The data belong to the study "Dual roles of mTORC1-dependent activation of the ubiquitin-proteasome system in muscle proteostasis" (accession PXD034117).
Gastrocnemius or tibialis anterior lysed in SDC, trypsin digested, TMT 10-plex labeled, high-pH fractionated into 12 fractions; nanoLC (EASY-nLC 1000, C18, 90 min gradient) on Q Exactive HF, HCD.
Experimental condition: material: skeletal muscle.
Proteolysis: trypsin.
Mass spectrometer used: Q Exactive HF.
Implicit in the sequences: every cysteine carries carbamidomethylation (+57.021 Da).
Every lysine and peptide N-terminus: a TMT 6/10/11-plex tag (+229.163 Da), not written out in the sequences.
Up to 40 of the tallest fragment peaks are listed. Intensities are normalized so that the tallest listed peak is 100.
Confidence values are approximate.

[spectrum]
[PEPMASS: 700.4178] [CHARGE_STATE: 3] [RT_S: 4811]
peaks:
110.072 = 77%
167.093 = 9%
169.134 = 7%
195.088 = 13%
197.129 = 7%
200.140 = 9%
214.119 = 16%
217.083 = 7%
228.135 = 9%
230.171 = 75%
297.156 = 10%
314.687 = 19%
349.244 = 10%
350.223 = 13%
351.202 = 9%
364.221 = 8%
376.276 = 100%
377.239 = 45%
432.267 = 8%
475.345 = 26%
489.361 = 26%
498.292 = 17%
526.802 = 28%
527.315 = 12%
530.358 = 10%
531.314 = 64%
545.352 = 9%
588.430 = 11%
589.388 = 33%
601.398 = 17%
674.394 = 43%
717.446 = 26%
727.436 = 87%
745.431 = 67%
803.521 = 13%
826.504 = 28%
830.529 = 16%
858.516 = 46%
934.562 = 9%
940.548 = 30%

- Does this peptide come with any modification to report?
  No reportable modification.

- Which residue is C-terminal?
  That is lysine (K).

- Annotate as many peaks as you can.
  int. PV-CO (169.134), int. PV (197.129), int. NL-CO (200.140), int. VN (214.119), int. SE (217.083), int. NL (228.135), tag ion (230.171), a1 (349.244), int. PGPV (351.202), y1 (376.276), b1 (377.239), y2 (475.345), b3 (531.314), y3 (589.388), y4 (717.446), b5 (727.436), b6 (826.504), y5 (830.529), b7 (940.548)

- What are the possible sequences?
  FPGPVVNLSEIQNVK
Match confidence: 99%

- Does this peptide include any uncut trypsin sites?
  No, none.